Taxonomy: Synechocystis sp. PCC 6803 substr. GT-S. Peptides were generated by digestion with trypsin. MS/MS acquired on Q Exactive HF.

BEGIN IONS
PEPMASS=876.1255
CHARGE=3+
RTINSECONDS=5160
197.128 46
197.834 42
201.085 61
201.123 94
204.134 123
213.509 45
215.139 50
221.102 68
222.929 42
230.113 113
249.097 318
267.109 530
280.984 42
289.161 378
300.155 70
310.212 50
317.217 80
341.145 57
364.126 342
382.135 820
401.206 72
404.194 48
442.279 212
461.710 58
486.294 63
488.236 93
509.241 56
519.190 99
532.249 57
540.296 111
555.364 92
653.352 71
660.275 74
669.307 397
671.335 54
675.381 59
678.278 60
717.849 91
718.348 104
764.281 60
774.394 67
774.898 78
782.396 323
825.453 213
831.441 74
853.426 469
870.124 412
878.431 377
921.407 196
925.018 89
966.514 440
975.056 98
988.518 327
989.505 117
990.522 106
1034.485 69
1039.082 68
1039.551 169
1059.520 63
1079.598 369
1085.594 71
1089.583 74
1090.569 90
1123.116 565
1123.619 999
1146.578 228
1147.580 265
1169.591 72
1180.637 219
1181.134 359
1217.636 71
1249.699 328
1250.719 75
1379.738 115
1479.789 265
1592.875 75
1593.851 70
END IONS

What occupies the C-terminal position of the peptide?
The residue is arginine (R).

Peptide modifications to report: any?
None.

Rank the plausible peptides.
EHDPAQTAAILTEGILLALHQDNR
Confidence: 99%

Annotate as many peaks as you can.
1123.619 → y_21++ isotope
382.135 → b_3
1123.116 → y_21++
267.109 → b_2
853.426 → y_7
966.514 → y_8
870.124 → precursor-H2O+++
669.307 → y_5
289.161 → y_2
1079.598 → y_9
1181.134 → y_22++ isotope
364.126 → b_3-H2O
1249.699 → y_11
782.396 → y_6
249.097 → b_2-H2O
1147.580 → b_11
1479.789 → y_13
1180.637 → y_22++
921.407 → b_9
1039.551 → b_20-NH3++
230.113 → int(QT)
540.296 → y_9++
718.348 → b_14++ isotope
975.056 → y_18++
717.849 → b_14++
774.898 → b_15++ isotope
1592.875 → y_14
660.275 → b_6-H2O
1169.591 → b_22++
401.206 → int(LTEG)
1217.636 → b_23-H2O++
300.155 → int(EGI)
1034.485 → b_10
1039.082 → y_19++
774.394 → b_15++
678.278 → b_6
532.249 → y_4
509.241 → b_10-NH3++
215.139 → int(LT)
404.194 → y_3
197.128 → int(LT-H2O)

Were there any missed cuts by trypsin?
Zero missed sites.